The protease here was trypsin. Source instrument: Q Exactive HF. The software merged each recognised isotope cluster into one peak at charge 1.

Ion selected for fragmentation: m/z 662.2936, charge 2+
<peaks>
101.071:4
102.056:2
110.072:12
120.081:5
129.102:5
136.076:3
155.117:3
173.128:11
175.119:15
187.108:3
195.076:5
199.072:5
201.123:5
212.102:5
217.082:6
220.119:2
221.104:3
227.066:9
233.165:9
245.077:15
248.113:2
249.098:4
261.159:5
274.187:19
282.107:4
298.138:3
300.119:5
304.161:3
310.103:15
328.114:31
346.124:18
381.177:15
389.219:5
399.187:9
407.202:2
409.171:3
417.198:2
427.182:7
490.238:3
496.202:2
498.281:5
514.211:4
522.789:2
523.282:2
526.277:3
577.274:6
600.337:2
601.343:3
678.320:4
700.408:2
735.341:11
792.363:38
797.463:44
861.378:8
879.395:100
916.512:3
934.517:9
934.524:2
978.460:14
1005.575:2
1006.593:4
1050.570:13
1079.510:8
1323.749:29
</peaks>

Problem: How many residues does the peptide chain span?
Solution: The peptide is 12 residues long.

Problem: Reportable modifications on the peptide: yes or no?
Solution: No, there is none to report.

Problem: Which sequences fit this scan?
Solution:
1. EDTVSGGTSWER, confident

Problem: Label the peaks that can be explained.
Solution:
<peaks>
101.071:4 unassigned
102.056:2 a1
110.072:12 unassigned
120.081:5 unassigned
129.102:5 unassigned
136.076:3 unassigned
155.117:3 unassigned
173.128:11 int(TV-28)
175.119:15 y1
187.108:3 int(VS)
195.076:5 unassigned
199.072:5 unassigned
201.123:5 int(TV)
212.102:5 unassigned
217.082:6 a2
220.119:2 unassigned
221.104:3 unassigned
227.066:9 b2-18
233.165:9 unassigned
245.077:15 b2
248.113:2 unassigned
249.098:4 unassigned
261.159:5 unassigned
274.187:19 unassigned
282.107:4 unassigned
298.138:3 unassigned
300.119:5 unassigned
304.161:3 y2
310.103:15 unassigned
328.114:31 b3-18
346.124:18 b3
381.177:15 unassigned
389.219:5 unassigned
399.187:9 unassigned
407.202:2 unassigned
409.171:3 unassigned
417.198:2 unassigned
427.182:7 b4-18
490.238:3 y3
496.202:2 unassigned
498.281:5 unassigned
514.211:4 b5-18
522.789:2 unassigned
523.282:2 unassigned
526.277:3 unassigned
577.274:6 y4
600.337:2 unassigned
601.343:3 unassigned
678.320:4 y5
700.408:2 unassigned
735.341:11 y6
792.363:38 y7
797.463:44 unassigned
861.378:8 y8-18
879.395:100 y8
916.512:3 unassigned
934.517:9 unassigned
934.524:2 unassigned
978.460:14 y9
1005.575:2 unassigned
1006.593:4 unassigned
1050.570:13 unassigned
1079.510:8 y10
1323.749:29 unassigned
</peaks>

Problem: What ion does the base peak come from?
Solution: The m/z 879.395 peak is y8, meaning the last 8 residues (SGGTSWER), charge 1+.

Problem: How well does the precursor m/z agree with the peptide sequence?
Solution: The error is -0.9 ppm relative to the theoretical m/z of 662.2942.